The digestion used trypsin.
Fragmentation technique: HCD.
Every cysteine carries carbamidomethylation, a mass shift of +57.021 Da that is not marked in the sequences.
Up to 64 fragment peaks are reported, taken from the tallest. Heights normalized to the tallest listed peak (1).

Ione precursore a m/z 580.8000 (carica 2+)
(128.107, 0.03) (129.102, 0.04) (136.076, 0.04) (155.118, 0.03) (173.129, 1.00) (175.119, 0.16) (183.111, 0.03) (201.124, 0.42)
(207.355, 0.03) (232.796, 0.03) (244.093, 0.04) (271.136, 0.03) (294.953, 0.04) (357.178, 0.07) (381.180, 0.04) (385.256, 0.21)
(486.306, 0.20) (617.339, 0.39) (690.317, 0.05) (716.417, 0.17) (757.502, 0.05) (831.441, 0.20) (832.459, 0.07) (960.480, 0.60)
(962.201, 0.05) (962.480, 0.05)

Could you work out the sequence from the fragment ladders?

Precursor m/z 580.8000, charge 2+, neutral mass 1159.585 Da.

y series, read from the C-terminus, beginning at water plus a proton (19.018):
y1 175.119: +156.101 = R
y3 385.256: +210.137 = a mass that would fit L/I + P
y4 486.306: +101.050 = T
y5 617.339: +131.033 = M
y6 716.417: +99.078 = V
y7 831.441: +115.024 = D
y8 960.480: +129.039 = E
MH+ minus the last y ion: 200.11 = a mass that would fit L/I + S, or T + V

That gives (200.11 Da)EDVMT(210.137 Da)R; these steps do not settle the rest.

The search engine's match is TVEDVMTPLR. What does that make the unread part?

The gap of 200.11 is TV, calculated 200.116.
The gap of 210.137 is PL, calculated 210.137.
Total: 1159.591 Da calculated, 1159.585 Da from the precursor.

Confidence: 99%
Peak labels: a2 (173.129); y1 (175.119); b2-H2O (183.111); b2 (201.124); y3 (385.256); y4 (486.306); y5 (617.339); y6 (716.417); y7 (831.441); y8 (960.480)